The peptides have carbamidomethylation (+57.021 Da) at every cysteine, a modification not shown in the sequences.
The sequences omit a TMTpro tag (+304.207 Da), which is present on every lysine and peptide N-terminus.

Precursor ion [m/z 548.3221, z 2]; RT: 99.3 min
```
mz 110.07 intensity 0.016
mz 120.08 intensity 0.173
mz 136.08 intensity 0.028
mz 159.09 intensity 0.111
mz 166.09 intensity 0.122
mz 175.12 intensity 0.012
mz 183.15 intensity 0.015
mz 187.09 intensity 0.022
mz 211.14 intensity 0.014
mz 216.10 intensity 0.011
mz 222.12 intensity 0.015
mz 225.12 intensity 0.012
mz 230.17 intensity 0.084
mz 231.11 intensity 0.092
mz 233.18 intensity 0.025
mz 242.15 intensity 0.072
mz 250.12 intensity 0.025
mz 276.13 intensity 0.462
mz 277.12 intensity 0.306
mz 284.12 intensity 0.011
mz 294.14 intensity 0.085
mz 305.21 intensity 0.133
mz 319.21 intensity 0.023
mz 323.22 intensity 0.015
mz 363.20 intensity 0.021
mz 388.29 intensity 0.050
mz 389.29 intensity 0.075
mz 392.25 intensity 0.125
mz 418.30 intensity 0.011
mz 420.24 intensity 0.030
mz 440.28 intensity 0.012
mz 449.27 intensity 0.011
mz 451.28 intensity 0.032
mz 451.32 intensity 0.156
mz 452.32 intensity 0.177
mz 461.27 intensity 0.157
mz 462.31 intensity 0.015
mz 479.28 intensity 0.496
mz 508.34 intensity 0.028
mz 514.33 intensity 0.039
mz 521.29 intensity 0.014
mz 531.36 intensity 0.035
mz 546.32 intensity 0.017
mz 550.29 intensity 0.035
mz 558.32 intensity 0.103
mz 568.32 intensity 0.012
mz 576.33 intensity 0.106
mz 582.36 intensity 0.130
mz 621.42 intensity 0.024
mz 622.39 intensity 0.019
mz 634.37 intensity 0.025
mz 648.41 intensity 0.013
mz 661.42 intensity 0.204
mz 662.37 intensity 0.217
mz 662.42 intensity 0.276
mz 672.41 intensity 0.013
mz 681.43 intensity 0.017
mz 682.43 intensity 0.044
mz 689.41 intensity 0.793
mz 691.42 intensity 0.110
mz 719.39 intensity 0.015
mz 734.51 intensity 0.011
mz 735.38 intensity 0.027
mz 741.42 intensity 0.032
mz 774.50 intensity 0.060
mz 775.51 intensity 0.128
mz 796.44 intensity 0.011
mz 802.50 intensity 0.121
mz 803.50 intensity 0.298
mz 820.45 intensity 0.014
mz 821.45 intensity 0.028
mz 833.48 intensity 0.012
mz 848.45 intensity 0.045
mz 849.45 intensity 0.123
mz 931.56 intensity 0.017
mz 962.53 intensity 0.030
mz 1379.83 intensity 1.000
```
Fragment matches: 166.09 y1, 294.14 y2, 392.25 b1, 479.28 b2, 576.33 b3, 689.41 b4, 802.50 b5, 276.13 y2-H2O, 277.12 y2-NH3, 461.27 b2-H2O, 558.32 b3-H2O, 451.28 a2, 661.42 a4, 774.50 a5, 120.08 imm. F, 305.21 tag ion
Call: SSPLIQF
ID confidence: 0.98
Chemical formula: C45[13C]7H83N9[15N]2O14
Calculated mass: 1094.6297 Da
Error: -0.0 ppm
Backbone bonds with an ion: 6 of 6

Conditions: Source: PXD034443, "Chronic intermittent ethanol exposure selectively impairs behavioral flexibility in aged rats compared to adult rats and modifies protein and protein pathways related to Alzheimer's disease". The origin of the sample is Rattus norvegicus. Conditions of this sample: material: hippocampus; time: young adult (8 weeks old at start); tmt mix: ethanol gavage and water gavage rats; fraction: 8. enzyme=trypsin. Note that the instrument was Q Exactive HF.